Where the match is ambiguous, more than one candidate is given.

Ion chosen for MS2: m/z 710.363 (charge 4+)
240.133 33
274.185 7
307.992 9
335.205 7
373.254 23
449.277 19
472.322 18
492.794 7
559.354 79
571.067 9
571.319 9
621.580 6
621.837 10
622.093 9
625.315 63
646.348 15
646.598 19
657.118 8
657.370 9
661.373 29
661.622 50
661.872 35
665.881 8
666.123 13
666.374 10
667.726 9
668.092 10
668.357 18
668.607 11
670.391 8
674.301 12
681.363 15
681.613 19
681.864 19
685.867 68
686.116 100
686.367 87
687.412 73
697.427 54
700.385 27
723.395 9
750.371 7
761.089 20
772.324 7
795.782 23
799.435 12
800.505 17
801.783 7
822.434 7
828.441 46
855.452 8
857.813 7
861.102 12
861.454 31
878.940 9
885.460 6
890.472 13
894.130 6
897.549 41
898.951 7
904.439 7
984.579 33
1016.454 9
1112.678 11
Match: not identified

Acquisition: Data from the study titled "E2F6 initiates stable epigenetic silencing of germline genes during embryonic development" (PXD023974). Sample source (organism): Mus musculus. Experimental condition: strain: E14TG2a embryonic stem cells; material: nuclear extract; genotype: 3xHA-E2F6 expressing; treatment: anti-HA immunoprecipitation. What were the spectra measured on? Q Exactive Plus.